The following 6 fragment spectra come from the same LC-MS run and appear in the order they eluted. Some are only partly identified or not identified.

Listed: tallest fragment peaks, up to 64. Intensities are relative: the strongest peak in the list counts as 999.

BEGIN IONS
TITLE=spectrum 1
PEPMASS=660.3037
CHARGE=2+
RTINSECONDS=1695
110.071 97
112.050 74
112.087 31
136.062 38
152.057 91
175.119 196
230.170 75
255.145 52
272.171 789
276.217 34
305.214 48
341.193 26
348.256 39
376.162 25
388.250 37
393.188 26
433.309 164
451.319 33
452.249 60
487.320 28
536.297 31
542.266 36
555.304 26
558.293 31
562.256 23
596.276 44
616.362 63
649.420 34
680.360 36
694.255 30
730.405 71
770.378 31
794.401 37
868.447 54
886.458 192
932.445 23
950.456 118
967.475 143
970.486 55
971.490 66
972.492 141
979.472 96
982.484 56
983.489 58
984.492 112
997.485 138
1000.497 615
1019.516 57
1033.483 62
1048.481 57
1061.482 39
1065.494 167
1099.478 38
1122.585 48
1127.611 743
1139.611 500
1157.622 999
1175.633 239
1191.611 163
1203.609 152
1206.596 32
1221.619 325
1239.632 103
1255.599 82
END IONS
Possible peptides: {"(+304.21)-M(+15.99)VENSS(+79.97)PR": "probable"}
Annotated peaks:
ion	m/z
y1+	175.119
y2+	272.171
b1+	452.249
b3+	680.360
b4+	794.401
y2-NH3+	255.145
y3-H3PO4+	341.193
y5-H3PO4+	542.266
y7-H3PO4+	770.378
b2-CH4SO+	487.320
b3-CH4SO+	616.362
b4-CH4SO+	730.405
b6-H3PO4+	950.456
immonium R-NH3	112.087
cleaved tag	305.214

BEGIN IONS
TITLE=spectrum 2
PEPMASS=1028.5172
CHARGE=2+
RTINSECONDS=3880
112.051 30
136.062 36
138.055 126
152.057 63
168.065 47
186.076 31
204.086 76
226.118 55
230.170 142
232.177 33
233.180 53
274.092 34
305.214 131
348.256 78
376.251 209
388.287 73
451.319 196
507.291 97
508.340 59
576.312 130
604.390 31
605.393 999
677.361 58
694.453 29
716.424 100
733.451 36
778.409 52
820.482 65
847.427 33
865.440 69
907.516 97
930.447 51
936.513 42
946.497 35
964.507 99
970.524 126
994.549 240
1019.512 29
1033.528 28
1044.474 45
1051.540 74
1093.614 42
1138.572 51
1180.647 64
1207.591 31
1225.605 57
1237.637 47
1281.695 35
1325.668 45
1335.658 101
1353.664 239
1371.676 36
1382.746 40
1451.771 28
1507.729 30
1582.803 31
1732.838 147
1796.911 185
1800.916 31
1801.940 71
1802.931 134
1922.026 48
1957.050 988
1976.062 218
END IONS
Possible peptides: {"(+304.21)-AMS(+79.97)TTSVSSSQPGK(+304.21)": "confident"}
Annotated peaks:
ion	m/z
y1+	451.319
y2+	508.340
y3+	605.393
y4+	733.451
y5+	820.482
y6+	907.516
y7+	994.549
y8+	1093.614
y9+	1180.647
y10+	1281.695
y11+	1382.746
b1+	376.251
b2+	507.291
y4-NH3+	716.424
y12-H3PO4+	1451.771
y13-H3PO4+	1582.803
b3-H3PO4+	576.312
b4-H3PO4+	677.361
b5-H3PO4+	778.409
b6-H3PO4+	865.440
b7-H3PO4+	964.507
b7-H2O+	1044.474
b8-H3PO4+	1051.540
b9-H3PO4+	1138.572
b10-H3PO4+	1225.605
b11-H3PO4+	1353.664
b13-H3PO4+	1507.729
a1+	348.256
parent-H2O++	1019.512
QP internal	226.118
cleaved tag	305.214

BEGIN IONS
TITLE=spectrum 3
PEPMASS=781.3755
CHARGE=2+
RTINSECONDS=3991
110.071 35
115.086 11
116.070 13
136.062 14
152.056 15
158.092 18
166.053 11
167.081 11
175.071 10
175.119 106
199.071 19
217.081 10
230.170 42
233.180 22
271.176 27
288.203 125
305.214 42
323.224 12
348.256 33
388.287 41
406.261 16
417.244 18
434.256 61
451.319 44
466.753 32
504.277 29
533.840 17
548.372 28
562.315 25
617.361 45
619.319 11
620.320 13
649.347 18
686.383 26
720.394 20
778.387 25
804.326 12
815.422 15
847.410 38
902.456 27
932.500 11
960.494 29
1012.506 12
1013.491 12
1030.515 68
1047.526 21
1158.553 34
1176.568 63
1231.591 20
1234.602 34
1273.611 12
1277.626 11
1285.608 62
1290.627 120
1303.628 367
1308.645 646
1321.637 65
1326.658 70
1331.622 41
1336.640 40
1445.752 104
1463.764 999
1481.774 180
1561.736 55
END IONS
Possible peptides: {"(+304.21)-EQSES(+79.97)LSELR": "confident"}
Annotated peaks:
ion	m/z
y1+	175.119
y2+	288.203
y3+	417.244
y4+	504.277
y5+	617.361
b1+	434.256
b2+	562.315
b3+	649.347
b4+	778.387
y1-NH3+	158.092
y2-NH3+	271.176
y6-H3PO4+	686.383
y7-H3PO4+	815.422
y8-H3PO4+	902.456
y9-H3PO4+	1030.515
b5-H3PO4+	847.410
b6-H3PO4+	960.494
b7-H3PO4+	1047.526
b8-H3PO4+	1176.568
a1+	406.261
parent+	1561.736
cleaved tag	305.214

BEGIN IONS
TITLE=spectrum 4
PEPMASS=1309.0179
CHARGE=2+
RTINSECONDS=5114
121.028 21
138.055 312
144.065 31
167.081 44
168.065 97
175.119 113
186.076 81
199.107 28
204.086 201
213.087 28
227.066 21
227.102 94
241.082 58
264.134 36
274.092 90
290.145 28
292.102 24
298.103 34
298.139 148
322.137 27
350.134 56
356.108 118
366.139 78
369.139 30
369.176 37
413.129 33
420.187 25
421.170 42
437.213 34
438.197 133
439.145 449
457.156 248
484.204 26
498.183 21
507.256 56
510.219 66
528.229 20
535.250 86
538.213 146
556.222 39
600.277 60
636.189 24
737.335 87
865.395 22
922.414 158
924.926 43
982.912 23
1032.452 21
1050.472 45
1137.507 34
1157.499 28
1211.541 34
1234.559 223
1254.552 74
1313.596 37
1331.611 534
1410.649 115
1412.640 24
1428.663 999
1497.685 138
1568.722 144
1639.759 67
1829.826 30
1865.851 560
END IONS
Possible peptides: {"(+42.01)-S(+79.97)EDTVPEAAS(+79.97)PPPSQGQHYFDR": "probable", "(+42.01)-SEDT(+79.97)VPEAAS(+79.97)PPPSQGQHYFDR": "unlikely"}
The peaks do not settle the modification site.
Annotated peaks (best match):
ion	m/z
y1+	175.119
y2+	290.145
y3+	437.213
y4+	600.277
y5+	737.335
y6+	865.395
y7+	922.414
y8+	1050.472
y9+	1137.507
y10+	1234.559
y11+	1331.611
y12+	1428.663
y3-NH3+	420.187
y11-H2O+	1313.596
y12-H2O+	1410.649
y13-H3PO4+	1497.685
y14-H3PO4+	1568.722
y15-H3PO4+	1639.759
y17-H3PO4+	1865.851
b2-H3PO4+	241.082
b3-H3PO4+	356.108
b4-H3PO4+	457.156
b5-H3PO4+	556.222
b5-H2O+	636.189
PE-CO internal	199.107
PE internal	227.102
PEA internal	298.139
PEAA internal	369.176
PPPSQ internal	507.256

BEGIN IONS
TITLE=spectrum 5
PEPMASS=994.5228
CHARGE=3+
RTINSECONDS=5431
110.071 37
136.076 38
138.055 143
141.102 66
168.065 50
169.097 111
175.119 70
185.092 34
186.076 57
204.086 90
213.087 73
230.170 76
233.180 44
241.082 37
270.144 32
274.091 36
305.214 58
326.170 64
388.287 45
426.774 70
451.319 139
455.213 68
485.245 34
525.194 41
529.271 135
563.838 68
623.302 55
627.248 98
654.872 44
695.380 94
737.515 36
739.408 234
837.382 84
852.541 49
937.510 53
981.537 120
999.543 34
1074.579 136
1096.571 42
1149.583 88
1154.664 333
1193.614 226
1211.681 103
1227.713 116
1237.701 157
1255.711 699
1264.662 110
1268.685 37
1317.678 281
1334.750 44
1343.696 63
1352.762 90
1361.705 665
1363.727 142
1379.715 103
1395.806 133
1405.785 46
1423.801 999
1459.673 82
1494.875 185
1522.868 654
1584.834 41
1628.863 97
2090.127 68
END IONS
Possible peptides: {"(+304.21)-K(+304.21)DSSQTPAVPAPDLEPIPSTS(+79.97)R": "possible", "(+304.21)-K(+304.21)DSSQTPAVPAPDLEPIPS(+79.97)TSR": "unlikely", "(+304.21)-K(+304.21)DSSQTPAVPAPDLEPIPST(+79.97)SR": "unlikely"}
The peaks do not settle the modification site.
Annotated peaks (best match):
ion	m/z
y1+	175.119
y5+	627.248
y7+	837.382
y13+	1459.673
b1+	737.515
b2+	852.541
b2++	426.774
b5+	1154.664
b6+	1255.711
b7+	1352.762
b8+	1423.801
b9+	1522.868
y5-H3PO4+	529.271
y7-H3PO4+	739.408
y9-H3PO4+	981.537
y11-H3PO4+	1193.614
y13-H3PO4+	1361.705
y16-H3PO4+	1628.863
b6-H2O+	1237.701
b7-H2O+	1334.750
b8-H2O+	1405.785
a6+	1227.713
a8+	1395.806
a9+	1494.875
PA-CO internal	141.102
PA internal	169.097
PS internal	185.092
PD internal	213.087
TPA internal	270.144
PDL internal	326.170
PDLE internal	455.213
PAPDLE internal	623.302
cleaved tag	305.214

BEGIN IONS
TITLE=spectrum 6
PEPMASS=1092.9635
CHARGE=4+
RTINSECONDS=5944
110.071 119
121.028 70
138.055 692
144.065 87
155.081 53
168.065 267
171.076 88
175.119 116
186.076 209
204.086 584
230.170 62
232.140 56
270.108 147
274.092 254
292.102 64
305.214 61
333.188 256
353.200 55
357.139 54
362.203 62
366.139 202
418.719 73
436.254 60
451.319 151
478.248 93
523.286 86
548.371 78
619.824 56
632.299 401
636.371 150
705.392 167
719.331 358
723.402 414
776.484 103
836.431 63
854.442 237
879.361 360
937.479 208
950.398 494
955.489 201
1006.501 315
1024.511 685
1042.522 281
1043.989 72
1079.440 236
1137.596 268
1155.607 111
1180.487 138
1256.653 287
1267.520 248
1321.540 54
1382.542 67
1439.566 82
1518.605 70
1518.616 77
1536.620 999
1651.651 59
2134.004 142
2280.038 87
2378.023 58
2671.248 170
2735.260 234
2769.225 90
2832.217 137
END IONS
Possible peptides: {"(+304.21)-MSLSMTSITSASEAS(+79.97)PEHM(+15.99)PELDPGDSTEAC(+57.02)SPSDTGR": "likely", "(+304.21)-MSLSMTSITSAS(+79.97)EASPEHM(+15.99)PELDPGDSTEAC(+57.02)SPSDTGR": "unlikely", "(+304.21)-MSLSMTSITS(+79.97)ASEASPEHM(+15.99)PELDPGDSTEAC(+57.02)SPSDTGR": "unlikely"}
The peaks do not settle the modification site.
Annotated peaks (best match):
ion	m/z
y1+	175.119
y2+	232.140
y3+	333.188
y6+	632.299
y7+	719.331
y8+	879.361
y9+	950.398
y10+	1079.440
y11+	1180.487
y12+	1267.520
y13+	1382.542
y14+	1439.566
y15+	1536.620
y16+	1651.651
b1+	436.254
b2+	523.286
b3+	636.371
b4+	723.402
b5+	854.442
b6+	955.489
b7+	1042.522
b8+	1155.607
b9+	1256.653
y15-H2O+	1518.616
b4-H2O+	705.392
b5-H2O+	836.431
b6-H2O+	937.479
b7-H2O+	1024.511
b8-H2O+	1137.596
b18-H3PO4+	2134.004
b23-H3PO4+	2735.260
b23-CH4SO+	2769.225
PG internal	155.081
DPG internal	270.108
PGDS internal	357.139
immonium H	110.071
cleaved tag	305.214

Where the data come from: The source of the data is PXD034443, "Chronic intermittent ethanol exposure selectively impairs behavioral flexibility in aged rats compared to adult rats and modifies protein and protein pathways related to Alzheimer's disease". In terms of species, the sample is from Rattus norvegicus. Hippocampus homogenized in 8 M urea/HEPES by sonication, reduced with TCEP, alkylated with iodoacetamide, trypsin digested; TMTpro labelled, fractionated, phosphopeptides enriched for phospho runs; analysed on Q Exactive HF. Experimental condition: material: hippocampus; time: aged (70 weeks old at start); extract: phosphopeptide enrichment; tmt mix: ethanol gavage and water gavage rats; fraction: 11. Cleaved with trypsin. The instrument was Q Exactive HF.